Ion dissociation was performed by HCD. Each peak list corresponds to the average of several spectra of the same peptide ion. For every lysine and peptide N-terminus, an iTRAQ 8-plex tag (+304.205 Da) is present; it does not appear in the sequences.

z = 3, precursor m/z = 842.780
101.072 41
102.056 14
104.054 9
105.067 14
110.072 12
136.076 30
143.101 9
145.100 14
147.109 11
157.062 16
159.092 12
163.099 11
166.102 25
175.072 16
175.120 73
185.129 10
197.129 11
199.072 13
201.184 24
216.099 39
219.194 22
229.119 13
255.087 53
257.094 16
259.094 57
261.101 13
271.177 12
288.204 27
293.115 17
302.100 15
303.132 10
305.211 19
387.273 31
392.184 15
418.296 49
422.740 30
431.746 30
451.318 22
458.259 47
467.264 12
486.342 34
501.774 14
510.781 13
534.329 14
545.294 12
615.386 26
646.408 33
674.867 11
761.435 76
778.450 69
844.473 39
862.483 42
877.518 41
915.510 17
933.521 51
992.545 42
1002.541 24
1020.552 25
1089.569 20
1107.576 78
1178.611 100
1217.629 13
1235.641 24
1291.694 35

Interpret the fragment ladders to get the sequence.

The neutral mass calculated from the precursor m/z 842.780 and charge 3+ is 2525.318 Da.

Reading the y ions from the C-terminus, with water plus a proton (19.018) as the start:
y1 175.120: +156.102 = R
y2 288.204: +113.084 = L/I
y3 387.273: +99.069 = V
y4 486.342: +99.069 = V
y5 615.386: +129.044 = E
y6 778.450: +163.064 = Y
y7 877.518: +99.068 = V
y8 992.545: +115.027 = D
y? 1178.611: +186.066 = a gap that fits W, or A + D, or E + G (order open)
y? 1291.694: +113.083 = L/I
Last y ion to whole peptide (MH+): 1234.63 = residues left unassigned

We read the b series from the N-terminus, starting from a proton (1.007):
b1 418.296: +417.289 = L/I with the terminal +304.21
b3 646.408: +228.112 = a gap that fits D + L/I, or E + V, or M + P (order open)
b4 761.435: +115.027 = D
b5 862.483: +101.048 = T
b6 933.521: +71.038 = A
b7 1020.552: +87.031 = S
b8 1107.576: +87.024 = S
b9 1235.641: +128.065 = Q

So far the sequence reads L{228.112}DTASSQL{186.066}DVYEVVLR, with masses in place of the unread parts. Leu and Ile weigh the same, so both are written L.

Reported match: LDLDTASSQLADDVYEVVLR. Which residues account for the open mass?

- DL: calculated 228.111, observed 228.112
- AD: calculated 186.064, observed 186.066
Calculated mass 2525.317 Da; observed 2525.318 Da.

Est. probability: 0.99
Labelled peaks: {"y10": 1178.611, "b8": 1107.576, "b4": 761.435, "y1": 175.120, "y6": 778.450, "b6": 933.521, "b1": 418.296, "b5": 862.483, "y8": 992.545, "y7": 877.518, "immonium Q": 101.072, "b5-H2O": 844.473, "SQ internal": 216.099, "y11": 1291.694, "y4": 486.342, "b3": 646.408, "y3": 387.273, "immonium Y": 136.076, "y2": 288.204, "y5": 615.386, "b7": 1020.552, "b7-H2O": 1002.541, "b9": 1235.641, "b8-H2O": 1089.569, "whole tag": 305.211, "b6-H2O": 915.510, "YE internal": 293.115, "SS-H2O internal": 157.062, "SS internal": 175.072, "ADD internal": 302.100, "VYE internal": 392.184, "immonium E": 102.056, "DL internal": 229.119, "b9-H2O": 1217.629, "y2-NH3": 271.177, "SSQ internal": 303.132, "LA internal": 185.129}